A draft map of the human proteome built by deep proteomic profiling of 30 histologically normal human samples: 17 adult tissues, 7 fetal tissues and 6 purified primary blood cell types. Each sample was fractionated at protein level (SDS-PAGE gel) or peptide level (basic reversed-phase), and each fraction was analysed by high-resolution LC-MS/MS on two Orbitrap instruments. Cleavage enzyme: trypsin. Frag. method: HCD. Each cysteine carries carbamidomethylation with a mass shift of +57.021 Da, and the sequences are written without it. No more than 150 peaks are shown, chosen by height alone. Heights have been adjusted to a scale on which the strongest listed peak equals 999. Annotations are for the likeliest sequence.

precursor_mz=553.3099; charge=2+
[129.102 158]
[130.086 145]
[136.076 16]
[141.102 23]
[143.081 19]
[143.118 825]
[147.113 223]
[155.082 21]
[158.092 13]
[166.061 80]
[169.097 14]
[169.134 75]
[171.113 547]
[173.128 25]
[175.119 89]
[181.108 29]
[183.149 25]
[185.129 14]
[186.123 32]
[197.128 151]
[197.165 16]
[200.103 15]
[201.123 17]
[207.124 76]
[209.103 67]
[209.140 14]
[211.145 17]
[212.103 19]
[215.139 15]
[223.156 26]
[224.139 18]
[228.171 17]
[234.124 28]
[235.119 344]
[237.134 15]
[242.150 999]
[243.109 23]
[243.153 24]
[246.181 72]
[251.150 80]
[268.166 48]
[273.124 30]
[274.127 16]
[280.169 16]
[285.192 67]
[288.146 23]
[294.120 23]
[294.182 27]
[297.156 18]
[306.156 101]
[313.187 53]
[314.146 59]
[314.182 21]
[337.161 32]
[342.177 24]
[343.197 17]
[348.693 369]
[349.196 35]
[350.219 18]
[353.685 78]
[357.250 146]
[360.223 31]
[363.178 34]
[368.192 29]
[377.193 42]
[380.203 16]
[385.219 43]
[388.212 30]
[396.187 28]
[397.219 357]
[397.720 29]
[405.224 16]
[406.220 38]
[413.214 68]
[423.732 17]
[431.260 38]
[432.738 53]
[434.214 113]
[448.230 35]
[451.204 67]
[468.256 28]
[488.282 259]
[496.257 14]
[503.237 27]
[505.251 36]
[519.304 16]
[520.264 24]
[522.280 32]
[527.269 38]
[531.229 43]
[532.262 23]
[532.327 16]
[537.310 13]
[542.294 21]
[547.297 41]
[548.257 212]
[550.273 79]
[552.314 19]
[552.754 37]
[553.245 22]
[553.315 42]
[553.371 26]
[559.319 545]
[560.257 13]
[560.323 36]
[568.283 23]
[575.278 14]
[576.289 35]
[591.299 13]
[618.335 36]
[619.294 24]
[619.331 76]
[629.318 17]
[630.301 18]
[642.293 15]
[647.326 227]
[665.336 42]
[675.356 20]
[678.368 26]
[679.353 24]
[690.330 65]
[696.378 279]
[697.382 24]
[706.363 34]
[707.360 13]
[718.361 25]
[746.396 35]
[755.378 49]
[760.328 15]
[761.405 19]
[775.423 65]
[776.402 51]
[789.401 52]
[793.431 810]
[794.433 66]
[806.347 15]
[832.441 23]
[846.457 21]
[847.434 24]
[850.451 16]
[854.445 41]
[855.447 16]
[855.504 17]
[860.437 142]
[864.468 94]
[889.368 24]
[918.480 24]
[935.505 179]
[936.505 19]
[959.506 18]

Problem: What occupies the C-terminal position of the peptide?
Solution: That is lysine (K).

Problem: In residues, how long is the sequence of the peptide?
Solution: Length: 12 residues.

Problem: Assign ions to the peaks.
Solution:
- 147.113: y1 +K
- 246.181: y2 +V
- 360.223: y3 +N
- 431.260: y4 +A
- 488.282: y5 +G
- 559.319: y6 +A
- 696.378: y7 +H
- 348.693: y7++
- 793.431: y8 +P
- 397.219: y8++
- 864.468: y9 +A
- 432.738: y9++
- 935.505: y10 +A
- 468.256: y10++
- 171.113: b2 +GI
- 242.150: b3 +A
- 313.187: b4 +A
- 547.297: b6 +PH
- 618.335: b7 +A
- 675.356: b8 +G
- 746.396: b9 +A
- 860.437: b10 +N
- 959.506: b11 +V
- 129.102: y1-H2O
- 130.086: y1-NH3
- 228.171: y2-H2O
- 343.197: y3-NH3
- 542.294: y6-NH3
- 679.353: y7-NH3
- 776.402: y8-NH3
- 847.434: y9-NH3
- 918.480: y10-NH3
- 224.139: b3-H2O
- 143.118: a2
- 285.192: a4
- 519.304: a6
- 832.441: a10
- 141.102: internal AP-CO
- 143.081: internal AA
- 169.097: internal AP
- 181.108: internal HA-CO
- 185.129: internal IA
- 200.103: internal AGA
- 207.124: internal PH-CO
- 209.103: internal HA
- 235.119: internal PH
- 243.109: internal GAN
- 306.156: internal APH
- 314.146: internal AGAN
- 337.161: internal HAGA
- 342.177: internal GANV
- 363.178: internal PHAG
- 377.193: internal AAPH
- 434.214: internal PHAGA
- 548.257: internal PHAGAN
- 243.153: b3 iso1
- 349.196: y7++ iso1
- 397.720: y8++ iso1
- 560.323: y6 iso1
- 697.382: y7 iso1
- 794.433: y8 iso1
- 936.505: y10 iso1

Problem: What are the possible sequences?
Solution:
#1 GIAAPHAGANVK	99%

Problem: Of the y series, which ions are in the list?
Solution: y1, y2, y3, y4, y5, y6, y7, y8, y9 and y10.

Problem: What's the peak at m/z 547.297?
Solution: The identity of the m/z 547.297 peak is b6: the first 6 residues (GIAAPH), charge 1+.

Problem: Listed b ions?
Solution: b2, b3, b4, b6, b7, b8, b9, b10 and b11.